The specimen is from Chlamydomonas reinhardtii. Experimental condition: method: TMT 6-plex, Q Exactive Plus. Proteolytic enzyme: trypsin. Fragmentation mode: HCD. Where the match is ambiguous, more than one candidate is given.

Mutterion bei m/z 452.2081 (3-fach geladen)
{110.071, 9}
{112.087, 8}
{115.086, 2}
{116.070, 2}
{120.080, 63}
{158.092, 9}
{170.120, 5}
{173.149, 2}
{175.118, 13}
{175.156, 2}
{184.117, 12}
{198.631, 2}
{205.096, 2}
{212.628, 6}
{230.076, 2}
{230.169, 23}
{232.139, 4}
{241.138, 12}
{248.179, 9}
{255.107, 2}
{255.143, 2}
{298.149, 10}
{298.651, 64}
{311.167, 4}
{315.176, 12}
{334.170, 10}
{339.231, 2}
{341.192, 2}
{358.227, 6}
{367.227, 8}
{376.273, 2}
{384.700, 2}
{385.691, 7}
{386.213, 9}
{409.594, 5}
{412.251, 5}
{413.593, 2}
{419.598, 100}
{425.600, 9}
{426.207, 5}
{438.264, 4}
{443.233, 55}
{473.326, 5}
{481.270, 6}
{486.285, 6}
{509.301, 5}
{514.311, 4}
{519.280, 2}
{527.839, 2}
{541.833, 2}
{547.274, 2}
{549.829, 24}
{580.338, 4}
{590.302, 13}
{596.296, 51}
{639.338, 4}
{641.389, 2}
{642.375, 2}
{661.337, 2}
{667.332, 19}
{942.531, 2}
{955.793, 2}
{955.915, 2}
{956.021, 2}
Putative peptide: (+229.16)-HGGDAFGAAS(+79.97)R
Est. probability: 0.99
Monoisotopic mass: 1353.6030 Da | Share of listed intensity explained: 61% | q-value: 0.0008 | Organism: Chlamydomonas reinhardtii
Ions assigned:
175.118	y1
367.227	b1
184.117	b1++
212.628	b2++
481.270	b3
241.138	b3++
596.296	b4
298.651	b4++
667.332	b5
334.170	b5++
158.092	y1-NH3
315.176	y3-H3PO4
386.213	y4-H3PO4
443.233	y5-H3PO4
590.302	y6-H3PO4
661.337	y7-H3PO4
339.231	a1
639.338	a5
205.096	internal-FG
230.076	internal-GGD
110.071	imm(H)
112.087	imm(R-NH3)
120.080	imm(F)
230.169	whole tag